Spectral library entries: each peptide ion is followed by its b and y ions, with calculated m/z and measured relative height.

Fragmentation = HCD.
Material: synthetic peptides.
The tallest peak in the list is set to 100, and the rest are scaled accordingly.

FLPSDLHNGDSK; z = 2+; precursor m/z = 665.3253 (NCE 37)
147.11	21	y1
234.14	100	y2
261.16	22	b2
329.15	6	y6(2+)
349.17	5	y3
385.69	6	y7(2+)
406.19	16	y4
443.21	7	y8(2+)
486.72	23	y9(2+)
520.24	66	y5
535.25	89	y10(2+)
591.79	2	y11(2+)
657.30	73	y6
770.38	50	y7
885.41	35	y8
972.44	71	y9
1069.49	98	y10
1096.51	2	b10

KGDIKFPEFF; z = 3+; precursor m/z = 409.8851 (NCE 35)
166.09	100	y1
186.12	3	b2
301.15	11	b3
313.15	9	y2
345.20	4	b6(2+)
393.73	6	b7(2+)
414.23	7	b4
458.25	8	b8(2+)
542.33	4	b5
689.40	5	b6

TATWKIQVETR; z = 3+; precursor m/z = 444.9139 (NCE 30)
173.09	53	b2
175.12	8	y1
274.14	3	b3
276.17	38	y2
405.21	24	y3
437.26	67	y7(2+)
504.28	40	y4
530.30	41	y8(2+)
580.82	49	y9(2+)
616.34	16	y10(2+)
632.34	68	y5
745.42	100	y6
873.52	59	y7
1059.59	1	y8